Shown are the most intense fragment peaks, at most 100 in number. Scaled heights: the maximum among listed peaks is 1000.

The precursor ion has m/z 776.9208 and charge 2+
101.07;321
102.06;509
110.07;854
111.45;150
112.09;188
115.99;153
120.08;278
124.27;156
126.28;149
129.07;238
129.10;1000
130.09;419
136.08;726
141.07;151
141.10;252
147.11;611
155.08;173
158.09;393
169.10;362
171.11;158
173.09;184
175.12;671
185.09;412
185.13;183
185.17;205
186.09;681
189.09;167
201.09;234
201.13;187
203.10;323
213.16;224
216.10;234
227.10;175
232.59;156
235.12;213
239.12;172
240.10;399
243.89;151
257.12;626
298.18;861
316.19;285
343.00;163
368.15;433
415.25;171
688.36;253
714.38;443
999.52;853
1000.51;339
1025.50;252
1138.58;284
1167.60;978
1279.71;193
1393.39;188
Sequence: TTLVIAEHDNAQLK
Conf.: highly likely
Calculated monoisotopic mass: 1551.8257 Da
Precursor error: +0.9 ppm
Explained intensity: 35%
Bond coverage: 6 of 13
Protein match: Electron transfer flavoprotein FAD-binding domain protein (etfA_2, A0ABR4RA79)
Protein positions: 3-16
Measured neutral mass: 1551.827 Da
Peak labels: {"imm(Q)": 101.07, "imm(E)": 102.06, "imm(H)": 110.07, "y1-H2O+": 129.10, "y1-NH3+": 130.09, "y1+": 147.11, "b2-H2O+": 185.09, "b2+": 203.10, "b3-H2O+": 298.18, "b3+": 316.19, "b4+": 415.25, "y6+": 688.36, "y9+": 1025.50, "y10+": 1138.58}

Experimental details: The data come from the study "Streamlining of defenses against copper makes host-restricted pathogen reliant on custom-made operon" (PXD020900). In terms of species, the sample is from Bordetella bronchiseptica. Sample conditions: material: cells; medium: Stainer-Scholte medium. Proteolysis was carried out with trypsin. Acquisition was done on Q Exactive.